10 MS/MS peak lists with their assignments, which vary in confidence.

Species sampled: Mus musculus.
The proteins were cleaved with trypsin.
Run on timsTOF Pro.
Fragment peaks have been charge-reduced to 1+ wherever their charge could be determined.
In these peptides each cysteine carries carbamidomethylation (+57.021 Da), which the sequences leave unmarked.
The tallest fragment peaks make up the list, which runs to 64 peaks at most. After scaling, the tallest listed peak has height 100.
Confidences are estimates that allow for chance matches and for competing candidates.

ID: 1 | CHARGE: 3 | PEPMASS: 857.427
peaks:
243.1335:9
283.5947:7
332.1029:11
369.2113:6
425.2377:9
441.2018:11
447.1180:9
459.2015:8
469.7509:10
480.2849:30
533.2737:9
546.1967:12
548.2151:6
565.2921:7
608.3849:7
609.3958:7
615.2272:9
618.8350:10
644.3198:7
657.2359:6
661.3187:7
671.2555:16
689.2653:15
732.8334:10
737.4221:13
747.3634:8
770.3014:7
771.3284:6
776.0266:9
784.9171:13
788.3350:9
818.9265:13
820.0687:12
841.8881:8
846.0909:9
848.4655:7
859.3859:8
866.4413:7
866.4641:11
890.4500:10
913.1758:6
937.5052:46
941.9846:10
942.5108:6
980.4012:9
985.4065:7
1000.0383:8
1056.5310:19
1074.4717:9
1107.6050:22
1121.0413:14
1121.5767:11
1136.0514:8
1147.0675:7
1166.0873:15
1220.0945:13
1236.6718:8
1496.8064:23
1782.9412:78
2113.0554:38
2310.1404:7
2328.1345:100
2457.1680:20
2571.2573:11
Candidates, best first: {"LESEDDVSQAFLEAVAEEKPHVK": "99%"}
Molecular formula: C112H176N28O41
Observed mass: 2569.259 Da
Stretches of unproven order: Q9-A10, F11-L12, A14-V15, P20-K23
Matched peaks: 2328.1345 y21, 1782.9412 y16, 937.5052 y8, 480.2849 y4, 1496.8064 y13, 1107.6050 y10, 2457.1680 y22, 1056.5310 y19++, 671.2555 b6-H2O, 689.2653 b6, 1121.0413 y20++, 1220.0945 y22-H2O++, 737.4221 y6, 866.4641 y7, 441.2018 b4-H2O, 618.8350 y11++, 1074.4717 b10, 243.1335 b2, 788.3350 b7, 1236.6718 y11, 459.2015 b4, 2310.1404 y21-H2O, 848.4655 y15++, 985.4065 b9-H2O, 608.3849 y5

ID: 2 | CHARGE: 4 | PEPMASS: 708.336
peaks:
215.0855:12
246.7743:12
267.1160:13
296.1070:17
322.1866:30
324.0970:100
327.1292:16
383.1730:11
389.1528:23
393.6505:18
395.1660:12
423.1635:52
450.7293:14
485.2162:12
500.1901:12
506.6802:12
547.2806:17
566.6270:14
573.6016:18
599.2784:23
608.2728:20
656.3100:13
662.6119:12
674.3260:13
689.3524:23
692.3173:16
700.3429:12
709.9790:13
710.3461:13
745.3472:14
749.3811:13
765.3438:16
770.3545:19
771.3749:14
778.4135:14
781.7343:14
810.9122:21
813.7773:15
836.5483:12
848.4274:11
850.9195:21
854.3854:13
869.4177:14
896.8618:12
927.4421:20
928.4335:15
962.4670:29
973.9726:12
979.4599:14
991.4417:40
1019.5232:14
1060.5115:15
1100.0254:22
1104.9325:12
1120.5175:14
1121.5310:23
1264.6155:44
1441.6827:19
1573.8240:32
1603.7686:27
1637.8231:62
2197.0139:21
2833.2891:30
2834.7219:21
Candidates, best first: {"YCVPLCIDGNPVLLSHHNVM[Oxidation]GDFR via the M+1 peak": "85%", "YCVPLCIDGN[Deamidated]PVLLSHHNVM[Oxidation]GDFR": "5%"}
Deamidation and a 13C precursor both add about 1 Da.
Molecular formula: C123H189N35O36S3
Protein match: F-actin-capping protein subunit alpha-3 (Capza3, P70190)
Observed mass: 2829.315 Da (M+1 peak)
Stretches of unproven order: Y1-C2, P4-L5, C6-I7, D8-N10, P11-V12, S15-H16, N18-D22, F23-R24
Matched peaks, assuming the first: 324.0970 b2, 1637.8231 y14, 423.1635 b3, 1264.6155 y11-CH4SO, 991.4417 y8, 1573.8240 y14-CH4SO, 322.1866 y2, 962.4670 y17++, 810.9122 y14-NH3++, 2197.0139 y19, 608.2728 y10++, 927.4421 y8-CH4SO, 1441.6827 y12, 296.1070 a2, 979.4599 b17-H2O++, 656.3100 y11-NH3++, 854.3854 y7

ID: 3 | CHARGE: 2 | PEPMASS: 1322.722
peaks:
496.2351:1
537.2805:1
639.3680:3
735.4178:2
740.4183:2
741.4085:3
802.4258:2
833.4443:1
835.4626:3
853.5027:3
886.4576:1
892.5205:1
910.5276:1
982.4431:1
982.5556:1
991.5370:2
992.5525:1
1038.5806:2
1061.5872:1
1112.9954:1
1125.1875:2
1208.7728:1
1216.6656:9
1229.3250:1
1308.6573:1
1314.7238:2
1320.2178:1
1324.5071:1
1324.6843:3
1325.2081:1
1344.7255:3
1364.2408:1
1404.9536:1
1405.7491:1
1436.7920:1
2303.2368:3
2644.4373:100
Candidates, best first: {"LLDPSITLGQYVQPQGVTVVDFVR": "90%"}
Molecular formula: C121H194N30O36
Protein match: Elongation factor Ts, mitochondrial (Tsfm, Q9CZR8)
Observed mass: 2643.429 Da
Stretches of unproven order: L1-D3, P4-I6, Y11-V12, P14-V17, T18-R24
Matched peaks: 2644.4373 parent, 1216.6656 y11, 835.4626 y7, 853.5027 b8, 1344.7255 y12, 639.3680 b6, 2303.2368 y21, 740.4183 b7, 1038.5806 b10, 892.5205 b9-H2O, 910.5276 b9

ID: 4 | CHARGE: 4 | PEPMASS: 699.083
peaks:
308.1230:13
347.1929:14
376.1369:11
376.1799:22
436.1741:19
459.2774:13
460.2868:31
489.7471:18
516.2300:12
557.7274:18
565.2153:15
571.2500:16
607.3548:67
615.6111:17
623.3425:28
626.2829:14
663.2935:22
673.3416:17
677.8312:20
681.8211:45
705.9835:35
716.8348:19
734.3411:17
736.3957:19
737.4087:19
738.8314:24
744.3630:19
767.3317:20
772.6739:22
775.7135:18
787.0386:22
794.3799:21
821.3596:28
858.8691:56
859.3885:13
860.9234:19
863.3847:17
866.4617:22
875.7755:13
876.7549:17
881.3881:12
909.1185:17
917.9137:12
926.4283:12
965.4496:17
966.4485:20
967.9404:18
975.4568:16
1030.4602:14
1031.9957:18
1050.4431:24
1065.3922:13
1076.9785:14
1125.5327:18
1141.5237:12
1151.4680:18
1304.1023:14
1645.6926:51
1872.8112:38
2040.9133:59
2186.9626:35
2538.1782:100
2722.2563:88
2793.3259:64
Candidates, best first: {"APSYGAGELLDFSLADAVNQEFLATR with a calcium ion in place of two protons (+37.947 Da); the site is not settled": "40%"}
Observed mass: 2792.303 Da
Matched peaks: 2538.1782 y23, 2722.2563 y25, 607.3548 y5, 1645.6926 b16, 2186.9626 b21, 460.2868 y4, 736.3957 y6, 489.7471 y8++, 965.4496 y17-H2O++, 1304.1023 y24-H2O++, 308.1230 internal-SYG, 917.9137 y16++

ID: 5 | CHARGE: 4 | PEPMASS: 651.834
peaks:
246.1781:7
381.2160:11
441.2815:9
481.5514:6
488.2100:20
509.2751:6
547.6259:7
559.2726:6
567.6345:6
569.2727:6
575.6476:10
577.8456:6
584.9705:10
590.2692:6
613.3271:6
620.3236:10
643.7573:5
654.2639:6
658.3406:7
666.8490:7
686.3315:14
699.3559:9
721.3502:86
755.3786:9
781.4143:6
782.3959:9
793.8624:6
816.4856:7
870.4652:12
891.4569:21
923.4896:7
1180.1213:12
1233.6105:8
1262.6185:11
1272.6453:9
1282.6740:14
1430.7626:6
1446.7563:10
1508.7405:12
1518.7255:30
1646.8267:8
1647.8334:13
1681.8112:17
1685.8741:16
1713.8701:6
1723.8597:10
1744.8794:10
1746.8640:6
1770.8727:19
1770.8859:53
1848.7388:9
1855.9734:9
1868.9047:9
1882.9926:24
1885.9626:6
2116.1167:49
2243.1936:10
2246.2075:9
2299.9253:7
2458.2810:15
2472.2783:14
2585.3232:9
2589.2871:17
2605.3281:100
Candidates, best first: {"MNN[Deamidated]KPLFLHHVIMHGIPNFESK": "55%", "MN[Deamidated]NKPLFLHHVIMHGIPNFESK": "20%"}
Same sequence; the site is what is uncertain.
Observed mass: 2603.307 Da
Matched peaks, assuming the first: 721.3502 y6, 1770.8859 b15, 2116.1167 y18, 891.4569 y8, 488.2100 internal-PNFE, 1685.8741 a14, 1180.1213 y20++, 1508.7405 y13, 699.3559 b6, 1272.6453 y11, 1233.6105 b10, 666.8490 b11++, 658.3406 b11-NH3++, 1713.8701 b14

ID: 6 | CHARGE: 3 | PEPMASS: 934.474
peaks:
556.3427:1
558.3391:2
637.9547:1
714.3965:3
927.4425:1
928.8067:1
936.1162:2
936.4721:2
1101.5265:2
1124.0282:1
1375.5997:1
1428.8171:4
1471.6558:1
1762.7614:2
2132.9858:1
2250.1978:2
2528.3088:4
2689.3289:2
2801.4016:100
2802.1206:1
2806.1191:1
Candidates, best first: {"LCYN[Deamidated]SNHENLKPQYLEQLPAQLK": "25%", "LCYNSN[Deamidated]HENLKPQYLEQLPAQLK": "20%", "LCYNSNHEN[Deamidated]LKPQYLEQLPAQLK": "20%", "LCYNSNHENLKPQYLEQLPAQLK via the M+1 peak": "10%"}
Observed mass: 2800.400 Da
Matched peaks, assuming the first: 2801.4016 parent, 2528.3088 y21, 714.3965 y12++, 1762.7614 b14, 2250.1978 y19, 928.8067 parent-NH3+++, 556.3427 y5, 1471.6558 b12, 2132.9858 b17

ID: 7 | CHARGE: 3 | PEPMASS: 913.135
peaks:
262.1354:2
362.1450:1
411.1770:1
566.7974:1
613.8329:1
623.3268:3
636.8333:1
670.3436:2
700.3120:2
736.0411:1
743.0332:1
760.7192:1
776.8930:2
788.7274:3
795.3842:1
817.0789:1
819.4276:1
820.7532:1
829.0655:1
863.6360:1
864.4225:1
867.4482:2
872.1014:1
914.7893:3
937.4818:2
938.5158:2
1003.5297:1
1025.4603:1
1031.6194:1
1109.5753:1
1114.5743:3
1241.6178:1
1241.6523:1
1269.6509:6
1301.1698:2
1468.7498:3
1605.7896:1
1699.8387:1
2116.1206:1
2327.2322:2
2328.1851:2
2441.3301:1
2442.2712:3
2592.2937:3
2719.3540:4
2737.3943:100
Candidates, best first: {"HCLLVTLASHHPADFTPAVHASLDK": "90%"}
Molecular formula: C122H189N35O35S
Observed mass: 2736.383 Da
Stretches of unproven order: C2-L3, L4-V5, T6-H10, P12-D14, T16-V19, H20-L23, D24-K25
Matched peaks: 1269.6509 b11, 623.3268 b5, 1114.5743 b10-H2O, 1468.7498 y14, 2327.2322 y22, 262.1354 y2, 776.8930 b14++, 670.3436 y6, 867.4482 y24+++, 1699.8387 b15, 1605.7896 y15, 1241.6523 a11, 566.7974 b10++, 411.1770 b3

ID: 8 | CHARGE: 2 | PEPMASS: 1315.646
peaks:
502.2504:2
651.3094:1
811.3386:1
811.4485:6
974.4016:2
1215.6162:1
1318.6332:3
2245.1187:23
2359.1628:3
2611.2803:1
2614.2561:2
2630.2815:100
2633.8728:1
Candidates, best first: {"AEANPPACYGTVLAEFQPLVEEPK": "90%"}
Molecular formula: C118H180N28O38S
Protein match: Albumin (Alb, P07724)
Observed mass: 2629.277 Da
Stretches of unproven order: A1-A3, P5-A7, G10-A14, E15-Q17, P18-V20, E21-K24
Matched peaks: 2630.2815 parent, 2245.1187 y20, 811.4485 y7, 2359.1628 y21, 502.2504 y4, 974.4016 b9, 811.3386 b8, 1215.6162 y10, 651.3094 b7

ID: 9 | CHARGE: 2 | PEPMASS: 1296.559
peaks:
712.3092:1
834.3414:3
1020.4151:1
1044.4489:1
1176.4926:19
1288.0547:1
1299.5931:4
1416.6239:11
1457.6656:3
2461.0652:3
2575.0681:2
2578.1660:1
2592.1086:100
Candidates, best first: {"SSCQADGKWDPAIPSCQADSGLQN": "60%"}
Observed mass: 2591.103 Da
Matched peaks: 2592.1086 parent, 1176.4926 y11, 1416.6239 b13, 834.3414 b8, 1457.6656 y14, 1020.4151 b9, 1288.0547 parent-NH3++

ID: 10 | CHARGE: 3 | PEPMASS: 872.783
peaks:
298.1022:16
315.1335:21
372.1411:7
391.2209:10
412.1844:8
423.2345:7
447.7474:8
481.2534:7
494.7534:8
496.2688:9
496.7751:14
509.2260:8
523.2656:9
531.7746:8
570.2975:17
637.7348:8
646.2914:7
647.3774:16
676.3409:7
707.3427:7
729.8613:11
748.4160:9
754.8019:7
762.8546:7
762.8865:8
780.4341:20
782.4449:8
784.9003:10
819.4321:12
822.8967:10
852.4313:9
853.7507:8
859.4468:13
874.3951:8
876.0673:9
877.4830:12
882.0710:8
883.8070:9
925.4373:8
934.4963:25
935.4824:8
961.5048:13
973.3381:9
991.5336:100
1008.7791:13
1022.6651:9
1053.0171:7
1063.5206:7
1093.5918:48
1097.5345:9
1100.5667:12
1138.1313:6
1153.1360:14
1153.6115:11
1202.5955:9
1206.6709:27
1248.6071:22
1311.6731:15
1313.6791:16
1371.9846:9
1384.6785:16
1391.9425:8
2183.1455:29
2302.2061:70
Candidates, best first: {"NAEPPPELLTEGYITPNPIFFTR": "90%"}
Molecular formula: C122H182N28O36
Protein match: Sulfite oxidase, mitochondrial (Suox, Q8R086)
Observed mass: 2615.327 Da
Stretches of unproven order: N1-E3, P6-L9, T10-G12, Y13-T15, P18-I19, F21-R23
Matched peaks: 991.5336 y8, 2302.2061 y20, 1248.6071 b12, 315.1335 b3, 780.4341 y6, 570.2975 y4, 298.1022 b3-NH3, 647.3774 internal-PPPELL, 961.5048 b9, 819.4321 y14-H2O++, 496.2688 y8++, 509.2260 b5, 412.1844 b4, 447.7474 y7++, 423.2345 y3